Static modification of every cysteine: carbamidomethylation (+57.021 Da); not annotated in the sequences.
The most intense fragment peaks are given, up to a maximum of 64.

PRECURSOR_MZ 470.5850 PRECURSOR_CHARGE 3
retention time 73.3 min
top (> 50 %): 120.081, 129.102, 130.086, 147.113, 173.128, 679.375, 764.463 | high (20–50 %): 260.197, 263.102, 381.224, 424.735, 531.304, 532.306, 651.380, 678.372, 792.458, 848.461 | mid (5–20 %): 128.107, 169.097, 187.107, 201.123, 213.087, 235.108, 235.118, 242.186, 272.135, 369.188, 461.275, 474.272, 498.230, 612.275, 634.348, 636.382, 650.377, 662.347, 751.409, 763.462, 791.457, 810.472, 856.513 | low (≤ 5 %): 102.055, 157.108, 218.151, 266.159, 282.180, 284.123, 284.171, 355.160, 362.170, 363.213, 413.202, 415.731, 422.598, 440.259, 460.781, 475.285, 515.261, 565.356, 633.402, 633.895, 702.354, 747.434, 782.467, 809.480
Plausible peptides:
1) SIFDVPDAALPHK, almost certain, 99%
Modified residues: none; Molecular formula: C65H100N16O19; Theoretical neutral mass: 1408.7351 Da; Matched intensity: 53%; Backbone bonds with an ion: 8 of 12
Marked peaks:
mz,ion
147.113,y1
284.171,y2
381.224,y3
636.382,y6
751.409,y7
848.461,y8
424.735,y8^2+
474.272,y9^2+
201.123,b2
129.102,y1-H2O
130.086,y1-NH3
266.159,y2-H2O
363.213,y3-H2O
415.731,y8-H2O^2+
173.128,a2
213.087,internal PD
235.108,internal FD-CO
235.118,internal PH
263.102,internal FD
282.180,internal ALP
284.123,internal PDA
355.160,internal PDAA
362.170,internal FDV
120.081,immonium F

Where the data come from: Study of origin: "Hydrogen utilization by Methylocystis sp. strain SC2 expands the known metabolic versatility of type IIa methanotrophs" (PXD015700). The material is from Methylocystis hydrogenophila. Experimental condition: strain: SC2; material: cells. The proteins underwent trypsin digestion. The data come from Q Exactive.